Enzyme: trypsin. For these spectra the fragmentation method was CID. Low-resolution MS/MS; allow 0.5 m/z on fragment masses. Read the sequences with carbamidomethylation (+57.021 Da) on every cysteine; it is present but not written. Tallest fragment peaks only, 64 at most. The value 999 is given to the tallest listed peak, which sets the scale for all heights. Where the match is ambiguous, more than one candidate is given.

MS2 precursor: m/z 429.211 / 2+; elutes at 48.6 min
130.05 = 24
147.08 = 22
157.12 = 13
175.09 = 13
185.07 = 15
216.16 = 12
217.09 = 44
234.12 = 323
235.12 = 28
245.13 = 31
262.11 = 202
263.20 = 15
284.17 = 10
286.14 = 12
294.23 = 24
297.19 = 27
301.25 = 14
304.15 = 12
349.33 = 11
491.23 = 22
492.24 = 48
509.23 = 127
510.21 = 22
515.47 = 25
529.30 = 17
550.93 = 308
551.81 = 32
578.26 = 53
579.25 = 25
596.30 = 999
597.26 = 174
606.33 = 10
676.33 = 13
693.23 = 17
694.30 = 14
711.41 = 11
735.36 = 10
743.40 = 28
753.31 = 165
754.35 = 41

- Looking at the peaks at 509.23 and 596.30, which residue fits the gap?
  The difference is 87.07, which corresponds to serine (S), residue mass 87.03.

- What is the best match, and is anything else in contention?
  NFSQSFK
Confidence in the match: 0.99
Lower-ranked matches: none

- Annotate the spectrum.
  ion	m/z
y1-NH3	130.05
y1	147.08
a2	234.12
b2-NH3	245.13
b2	262.11
y2	294.23
y4-H2O	491.23
y4-NH3	492.24
y4	509.23
y4 M+1	510.21
y5-H2O	578.26
y5	596.30
y5 M+1	597.26
y6	743.40

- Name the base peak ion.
  It is y5 at m/z 596.30: the last 5 residues (SQSFK), charge 1+.